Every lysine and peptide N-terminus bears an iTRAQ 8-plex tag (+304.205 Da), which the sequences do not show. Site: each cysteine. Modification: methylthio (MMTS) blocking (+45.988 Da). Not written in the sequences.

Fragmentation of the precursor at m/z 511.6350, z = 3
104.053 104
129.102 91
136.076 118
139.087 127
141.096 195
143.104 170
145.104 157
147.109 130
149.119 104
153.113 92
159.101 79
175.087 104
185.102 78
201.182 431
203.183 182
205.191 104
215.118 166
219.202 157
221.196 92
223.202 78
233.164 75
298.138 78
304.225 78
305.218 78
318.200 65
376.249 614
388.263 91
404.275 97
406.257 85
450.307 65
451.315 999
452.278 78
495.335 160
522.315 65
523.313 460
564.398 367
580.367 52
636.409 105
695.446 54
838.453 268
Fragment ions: y(1) = 451.315; y(2) = 564.398; y(3) = 695.446; b(1) = 376.249; b(2) = 523.313; b(3) = 636.409; b(5) = 838.453; immonium M = 104.053
Sequences that fit: {"AFLSDMIK": 0.99}
Mods: only the fixed ones; Intensity explained: 44%; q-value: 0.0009; Protein: Lipopolysaccharide-responsive and beige-like anchor protein (LRBA, P50851); Measured neutral mass: 1531.883 Da

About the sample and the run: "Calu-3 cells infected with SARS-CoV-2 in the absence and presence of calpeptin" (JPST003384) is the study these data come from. Species sampled: Homo sapiens. Sample details: strain: Calu-3; material: cells. Enzymatic digestion was performed using trypsin. The data come from TripleTOF 5600.